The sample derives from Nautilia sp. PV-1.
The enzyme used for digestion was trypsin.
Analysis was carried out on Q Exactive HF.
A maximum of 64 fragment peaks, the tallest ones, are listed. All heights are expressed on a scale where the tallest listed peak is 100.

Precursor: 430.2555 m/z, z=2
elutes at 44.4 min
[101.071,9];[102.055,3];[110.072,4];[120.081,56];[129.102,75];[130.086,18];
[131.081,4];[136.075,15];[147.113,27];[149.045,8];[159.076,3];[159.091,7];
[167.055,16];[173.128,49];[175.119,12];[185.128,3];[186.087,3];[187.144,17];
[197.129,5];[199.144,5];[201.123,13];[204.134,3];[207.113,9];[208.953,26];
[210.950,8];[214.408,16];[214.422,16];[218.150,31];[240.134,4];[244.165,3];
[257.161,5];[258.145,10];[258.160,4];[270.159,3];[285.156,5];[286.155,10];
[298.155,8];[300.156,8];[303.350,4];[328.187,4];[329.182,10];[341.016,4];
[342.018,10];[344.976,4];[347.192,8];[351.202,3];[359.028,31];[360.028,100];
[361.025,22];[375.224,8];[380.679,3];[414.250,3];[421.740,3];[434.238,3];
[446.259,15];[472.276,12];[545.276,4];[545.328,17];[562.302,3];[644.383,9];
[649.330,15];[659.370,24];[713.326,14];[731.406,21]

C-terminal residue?
K, that is, lysine.

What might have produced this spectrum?
KWVVEAK
ID confidence: 99%
Not ruled out: none close

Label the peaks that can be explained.
102.055 E immonium | 129.102 y1-H2O | 130.086 y1-NH3 | 147.113 y1 | 159.091 W immonium | 201.123 y2-NH3 | 218.150 y2 | 257.161 b4^2+ | 298.155 b2-NH3 | 300.156 int(VEA) | 328.187 int(VVE) | 329.182 y3-H2O | 347.192 y3 | 414.250 b3 | 421.740 precursor-NH3^2+ | 446.259 y4 | 545.328 y5 | 731.406 y6

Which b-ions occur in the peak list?
b3 and b4.

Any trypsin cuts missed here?
1, after K1.

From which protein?
Putative pyrophosphorylase ModD (modD, B9L7K1, Nautilia profundicola), residues 187 to 193.